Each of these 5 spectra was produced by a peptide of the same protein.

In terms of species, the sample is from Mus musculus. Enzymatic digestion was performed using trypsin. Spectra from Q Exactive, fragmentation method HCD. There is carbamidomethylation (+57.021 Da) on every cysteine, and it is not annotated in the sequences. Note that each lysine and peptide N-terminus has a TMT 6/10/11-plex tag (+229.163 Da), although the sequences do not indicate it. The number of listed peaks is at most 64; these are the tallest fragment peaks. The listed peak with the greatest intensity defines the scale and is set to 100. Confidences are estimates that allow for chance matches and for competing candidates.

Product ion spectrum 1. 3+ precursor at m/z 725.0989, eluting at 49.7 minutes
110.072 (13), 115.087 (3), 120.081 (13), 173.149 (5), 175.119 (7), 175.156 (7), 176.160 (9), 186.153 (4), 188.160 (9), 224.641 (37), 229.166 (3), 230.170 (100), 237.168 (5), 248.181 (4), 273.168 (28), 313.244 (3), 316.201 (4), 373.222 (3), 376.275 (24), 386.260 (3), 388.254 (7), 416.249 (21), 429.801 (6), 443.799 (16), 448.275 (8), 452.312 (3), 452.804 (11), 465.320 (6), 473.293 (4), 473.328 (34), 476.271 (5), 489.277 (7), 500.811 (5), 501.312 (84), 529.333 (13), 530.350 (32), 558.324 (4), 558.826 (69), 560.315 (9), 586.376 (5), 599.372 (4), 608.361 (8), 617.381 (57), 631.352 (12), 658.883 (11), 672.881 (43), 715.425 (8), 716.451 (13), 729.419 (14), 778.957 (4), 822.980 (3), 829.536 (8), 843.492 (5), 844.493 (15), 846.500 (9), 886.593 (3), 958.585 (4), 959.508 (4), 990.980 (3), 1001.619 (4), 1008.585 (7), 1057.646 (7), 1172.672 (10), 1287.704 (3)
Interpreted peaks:
| m/z | ion |
|---|---|
| 230.17 | whole tag |
| 501.31 | b4 2+ |
| 558.83 | b5 2+ |
| 617.38 | y4 |
| 672.88 | b7 2+ |
| 473.33 | y2 |
| 530.35 | y3 |
| 376.28 | y1 |
| 416.25 | b1 |
| 443.80 | b3 2+ |
| 729.42 | b8 2+ |
| 716.45 | y5 |
| 529.33 | b2 |
| 1172.67 | y9 |
| 608.36 | b6 2+ |
| 829.54 | y6 |
| 388.25 | a1 |
| 1057.65 | y8 |
| 237.17 | y2 2+ |
| 586.38 | internal-LKD |
| 778.96 | b9 2+ |
| 1001.62 | b4 |
| 473.29 | internal-KD |
| 958.59 | y7 |
| 599.37 | y4-H2O |
| 822.98 | y11 2+ |
| 1287.70 | y10 |
| 886.59 | b3 |
Candidate: WLKDDVELVSGPK
Assignment confidence: 0.99
Alternative assignments: -

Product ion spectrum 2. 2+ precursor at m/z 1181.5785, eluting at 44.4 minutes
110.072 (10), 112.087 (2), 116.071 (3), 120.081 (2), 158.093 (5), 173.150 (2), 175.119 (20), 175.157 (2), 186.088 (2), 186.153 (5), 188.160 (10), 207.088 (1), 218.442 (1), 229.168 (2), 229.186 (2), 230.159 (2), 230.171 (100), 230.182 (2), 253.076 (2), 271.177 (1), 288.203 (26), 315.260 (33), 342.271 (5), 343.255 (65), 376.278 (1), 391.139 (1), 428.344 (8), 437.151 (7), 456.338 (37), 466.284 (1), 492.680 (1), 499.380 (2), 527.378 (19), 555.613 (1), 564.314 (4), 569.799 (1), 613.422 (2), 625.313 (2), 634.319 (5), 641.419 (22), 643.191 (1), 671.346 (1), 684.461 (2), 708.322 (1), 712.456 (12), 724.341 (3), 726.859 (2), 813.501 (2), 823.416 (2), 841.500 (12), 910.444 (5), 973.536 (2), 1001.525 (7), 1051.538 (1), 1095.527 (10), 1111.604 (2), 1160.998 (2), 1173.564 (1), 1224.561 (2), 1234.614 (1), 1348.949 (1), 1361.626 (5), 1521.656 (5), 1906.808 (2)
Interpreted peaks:
| m/z | ion |
|---|---|
| 230.17 | whole tag |
| 343.26 | b1 |
| 456.34 | b2 |
| 315.26 | a1 |
| 288.20 | y2 |
| 641.42 | b4 |
| 175.12 | y1 |
| 527.38 | b3 |
| 841.50 | b6 |
| 712.46 | b5 |
| 1095.53 | y9 |
| 110.07 | Imm-H |
| 428.34 | a2 |
| 1001.53 | b7 |
| 437.15 | internal-CFE |
| 634.32 | b9 2+ |
| 1361.63 | y11 |
| 158.09 | y1-NH3 |
| 1521.66 | y12 |
| 910.44 | y7 |
| 564.31 | y4 |
| 724.34 | y5 |
| 973.54 | a7 |
| 813.50 | a6 |
| 112.09 | Imm-R-NH3 |
| 823.42 | y6 |
| 120.08 | Imm-F |
| 613.42 | a4 |
| 1906.81 | y16 |
| 726.86 | b11 2+ |
| 1224.56 | y10 |
| 186.09 | internal-AN |
| 625.31 | b9-H2O 2+ |
| 684.46 | a5 |
| 499.38 | a3 |
| 271.18 | y2-NH3 |
Candidate: LLANAECHEGQSVCFEIR
Assignment confidence: 0.99
Alternative assignments: -

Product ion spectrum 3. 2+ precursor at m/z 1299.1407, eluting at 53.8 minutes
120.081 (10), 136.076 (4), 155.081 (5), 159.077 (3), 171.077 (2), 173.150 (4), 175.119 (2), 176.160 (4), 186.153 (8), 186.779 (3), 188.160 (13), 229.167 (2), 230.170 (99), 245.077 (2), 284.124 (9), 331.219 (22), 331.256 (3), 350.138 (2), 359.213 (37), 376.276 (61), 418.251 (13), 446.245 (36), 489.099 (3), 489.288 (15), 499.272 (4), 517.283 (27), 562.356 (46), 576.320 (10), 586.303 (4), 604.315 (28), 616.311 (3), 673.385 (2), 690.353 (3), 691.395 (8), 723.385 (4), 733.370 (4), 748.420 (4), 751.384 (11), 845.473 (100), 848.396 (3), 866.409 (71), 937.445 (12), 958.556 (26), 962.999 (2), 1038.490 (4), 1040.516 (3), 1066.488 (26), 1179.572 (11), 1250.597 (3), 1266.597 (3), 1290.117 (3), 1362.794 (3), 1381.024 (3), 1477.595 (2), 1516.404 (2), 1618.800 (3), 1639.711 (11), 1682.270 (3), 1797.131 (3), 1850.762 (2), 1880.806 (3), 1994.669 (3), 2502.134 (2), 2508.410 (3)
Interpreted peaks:
| m/z | ion |
|---|---|
| 845.47 | y5 |
| 230.17 | whole tag |
| 866.41 | b6 |
| 376.28 | y1 |
| 562.36 | y2 |
| 359.21 | b1 |
| 446.25 | b2 |
| 604.32 | b4 |
| 517.28 | b3 |
| 1066.49 | b8 |
| 958.56 | y6 |
| 331.22 | a1 |
| 489.29 | a3 |
| 418.25 | a2 |
| 937.45 | b7 |
| 1179.57 | b9 |
| 1639.71 | b13 |
| 751.38 | b5 |
| 576.32 | a4 |
| 120.08 | Imm-F |
| 284.12 | internal-PGE |
| 691.40 | y3 |
| 155.08 | internal-PG |
| 733.37 | b5-H2O |
| 499.27 | b3-H2O |
| 586.30 | b4-H2O |
| 1038.49 | a8 |
| 748.42 | y4 |
| 723.39 | a5 |
| 159.08 | internal-SA |
| 1266.60 | b10 |
| 848.40 | b6-H2O |
| 350.14 | internal-SFD |
| 673.39 | y3-H2O |
| 245.08 | internal-ED |
Candidate: ESASFDAEISEEDIPGEWK
Assignment confidence: 0.99
Alternative assignments: -

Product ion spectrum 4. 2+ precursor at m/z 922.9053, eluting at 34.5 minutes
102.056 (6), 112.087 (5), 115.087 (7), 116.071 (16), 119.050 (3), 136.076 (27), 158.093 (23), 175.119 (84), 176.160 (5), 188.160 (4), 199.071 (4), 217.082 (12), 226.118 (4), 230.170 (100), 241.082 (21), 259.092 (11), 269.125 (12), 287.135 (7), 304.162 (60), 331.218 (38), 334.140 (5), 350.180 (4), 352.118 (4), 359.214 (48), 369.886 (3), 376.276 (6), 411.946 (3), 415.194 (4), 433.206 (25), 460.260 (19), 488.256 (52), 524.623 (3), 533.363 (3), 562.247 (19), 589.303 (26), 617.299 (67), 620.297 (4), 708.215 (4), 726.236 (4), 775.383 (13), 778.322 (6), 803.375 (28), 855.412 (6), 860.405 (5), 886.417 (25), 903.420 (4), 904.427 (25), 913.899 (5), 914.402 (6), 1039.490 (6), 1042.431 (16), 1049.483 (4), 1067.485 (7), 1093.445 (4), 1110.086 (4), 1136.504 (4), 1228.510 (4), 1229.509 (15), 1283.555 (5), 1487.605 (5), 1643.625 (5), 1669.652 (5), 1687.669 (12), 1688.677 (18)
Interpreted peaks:
| m/z | ion |
|---|---|
| 230.17 | whole tag |
| 175.12 | y1 |
| 617.30 | b3 |
| 304.16 | y2 |
| 488.26 | b2 |
| 359.21 | b1 |
| 331.22 | a1 |
| 803.38 | b4 |
| 136.08 | Imm-Y |
| 589.30 | a3 |
| 433.21 | y3 |
| 886.42 | b5-H2O |
| 904.43 | b5 |
| 158.09 | y1-NH3 |
| 241.08 | internal-EE-H2O |
| 562.25 | y4 |
| 460.26 | a2 |
| 1042.43 | y8 |
| 775.38 | a4 |
| 217.08 | internal-SE |
| 259.09 | internal-EE |
| 287.14 | y2-NH3 |
| 1067.49 | b6 |
| 914.40 | p-NH3 2+ |
| 778.32 | y6 |
| 102.06 | Imm-E |
| 1039.49 | a6 |
| 1283.56 | b8 |
| 913.90 | p-H2O 2+ |
| 112.09 | Imm-R-NH3 |
| 199.07 | internal-SE-H2O |
| 1136.50 | b7-H2O |
| 1049.48 | b6-H2O |
| 1228.51 | y9 |
| 415.19 | y3-H2O |
Candidate: EEEWTYSEEEER
Assignment confidence: 0.99
Alternative assignments: -

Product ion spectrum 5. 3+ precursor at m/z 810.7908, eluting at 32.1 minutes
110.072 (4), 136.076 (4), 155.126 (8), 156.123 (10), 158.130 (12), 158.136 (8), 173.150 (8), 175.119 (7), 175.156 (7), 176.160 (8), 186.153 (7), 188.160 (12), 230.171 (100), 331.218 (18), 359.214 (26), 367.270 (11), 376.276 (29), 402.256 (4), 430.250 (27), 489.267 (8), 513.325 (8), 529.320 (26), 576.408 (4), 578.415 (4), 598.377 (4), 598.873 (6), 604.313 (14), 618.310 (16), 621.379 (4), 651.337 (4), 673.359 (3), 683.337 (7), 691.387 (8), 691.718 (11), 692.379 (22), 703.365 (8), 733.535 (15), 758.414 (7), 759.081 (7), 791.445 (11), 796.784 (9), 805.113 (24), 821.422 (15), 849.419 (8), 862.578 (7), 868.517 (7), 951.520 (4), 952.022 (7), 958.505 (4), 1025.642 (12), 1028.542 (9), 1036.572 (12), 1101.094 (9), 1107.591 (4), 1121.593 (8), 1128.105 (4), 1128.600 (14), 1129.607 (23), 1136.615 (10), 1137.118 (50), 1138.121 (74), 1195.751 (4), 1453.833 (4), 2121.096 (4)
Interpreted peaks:
| m/z | ion |
|---|---|
| 230.17 | whole tag |
| 376.28 | y1 |
| 430.25 | b2 |
| 529.32 | b3 |
| 359.21 | b1 |
| 805.11 | p-NH3 3+ |
| 692.38 | b4 |
| 331.22 | a1 |
| 618.31 | b8 2+ |
| 733.54 | y2 |
| 821.42 | b5 |
| 1036.57 | y13 2+ |
| 1025.64 | y4 |
| 691.72 | y13 3+ isotope |
| 367.27 | y2 2+ |
| 489.27 | b6 2+ |
| 849.42 | b12 2+ |
| 691.39 | y13 3+ |
| 513.33 | y4 2+ |
| 703.37 | b10 2+ |
| 952.02 | y11 2+ isotope |
| 862.58 | y3 |
| 402.26 | a2 |
| 136.08 | Imm-Y |
| 1195.75 | y6 |
| 1453.83 | y8 |
| 598.38 | y6 2+ |
| 951.52 | y11 2+ |
Candidate: EAVYEREEAVYEKK
Assignment confidence: 0.99
Alternative assignments: -

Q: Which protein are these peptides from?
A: Titin (Ttn, A2ASS6).